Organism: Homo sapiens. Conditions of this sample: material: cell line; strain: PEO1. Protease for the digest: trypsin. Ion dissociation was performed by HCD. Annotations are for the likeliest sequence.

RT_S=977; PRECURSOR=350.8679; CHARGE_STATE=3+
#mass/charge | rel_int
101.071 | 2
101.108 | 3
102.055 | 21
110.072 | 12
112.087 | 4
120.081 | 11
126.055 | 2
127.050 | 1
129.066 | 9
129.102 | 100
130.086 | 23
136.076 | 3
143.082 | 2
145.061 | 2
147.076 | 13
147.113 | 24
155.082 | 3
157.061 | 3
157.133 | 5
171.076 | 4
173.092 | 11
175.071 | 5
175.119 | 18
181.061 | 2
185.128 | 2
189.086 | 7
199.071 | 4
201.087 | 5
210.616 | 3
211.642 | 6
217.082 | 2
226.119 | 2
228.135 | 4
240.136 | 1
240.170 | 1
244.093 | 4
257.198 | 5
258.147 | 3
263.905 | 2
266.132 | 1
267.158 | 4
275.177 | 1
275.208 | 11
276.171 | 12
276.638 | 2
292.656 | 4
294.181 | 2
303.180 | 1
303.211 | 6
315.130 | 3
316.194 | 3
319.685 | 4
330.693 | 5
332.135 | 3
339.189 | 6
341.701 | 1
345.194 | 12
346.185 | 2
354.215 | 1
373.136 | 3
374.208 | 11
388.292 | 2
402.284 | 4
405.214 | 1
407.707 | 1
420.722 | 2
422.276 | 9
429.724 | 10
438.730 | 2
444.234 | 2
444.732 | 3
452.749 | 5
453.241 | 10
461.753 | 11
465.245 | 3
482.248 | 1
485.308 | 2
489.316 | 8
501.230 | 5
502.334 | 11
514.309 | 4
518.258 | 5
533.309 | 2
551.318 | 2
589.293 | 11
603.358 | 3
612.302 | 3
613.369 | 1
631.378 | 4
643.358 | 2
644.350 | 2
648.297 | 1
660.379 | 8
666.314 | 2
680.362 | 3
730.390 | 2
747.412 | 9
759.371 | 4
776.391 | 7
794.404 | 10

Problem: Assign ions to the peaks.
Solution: 147.113 y_1 +K | 275.208 y_2 +K | 422.276 y_3 +F | 211.642 y_3^2 | 551.318 y_4 +E | 680.362 y_5 +E | 794.404 y_6 +N | 461.753 y_7^2 +K | 257.198 b_2 +KK | 129.102 b_2^2 | 776.391 b_6 | 452.749 b_7^2 +K | 130.086 y_1-NH3 | 533.309 y_4-H2O | 267.158 y_4-H2O^2 | 453.241 y_7-NH3^2 | 240.170 b_2-NH3 | 354.215 b_3-NH3 | 612.302 b_5-NH3 | 759.371 b_6-NH3 | 444.234 b_7-NH3^2 | 101.108 a_1 | 345.194 precursor-NH3^3 | 244.093 int(NE) | 276.171 int(FK) | 373.136 int(NEE) | 405.214 int(EFK) | 501.230 int(KNEE) | 102.055 imm E | 120.081 imm F

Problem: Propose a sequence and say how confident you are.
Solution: KKNEEFKK
P(correct): 0.99